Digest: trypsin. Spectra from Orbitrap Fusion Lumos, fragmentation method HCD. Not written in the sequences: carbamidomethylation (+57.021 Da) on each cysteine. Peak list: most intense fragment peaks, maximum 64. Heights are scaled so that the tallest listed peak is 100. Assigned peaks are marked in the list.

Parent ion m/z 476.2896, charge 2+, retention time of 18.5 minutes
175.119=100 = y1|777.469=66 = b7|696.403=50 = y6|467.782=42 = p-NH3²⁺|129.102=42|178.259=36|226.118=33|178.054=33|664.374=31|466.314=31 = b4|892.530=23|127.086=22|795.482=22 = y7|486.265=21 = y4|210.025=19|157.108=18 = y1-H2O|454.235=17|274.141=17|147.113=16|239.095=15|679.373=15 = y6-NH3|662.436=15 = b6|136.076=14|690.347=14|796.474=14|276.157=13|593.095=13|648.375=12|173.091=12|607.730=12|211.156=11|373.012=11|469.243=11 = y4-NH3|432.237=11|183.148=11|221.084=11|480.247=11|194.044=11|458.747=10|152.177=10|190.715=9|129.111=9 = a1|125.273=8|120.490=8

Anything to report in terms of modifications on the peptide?
Negative.

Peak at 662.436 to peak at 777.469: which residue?
Gap: 115.033 | Match: aspartate (D) | Residue mass: 115.027

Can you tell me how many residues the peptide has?
It has 8 residues.

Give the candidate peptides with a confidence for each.
RVPIPVDR (near certain)

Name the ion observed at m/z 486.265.
m/z 486.265: y4, the last 4 residues (PVDR), charge 1+.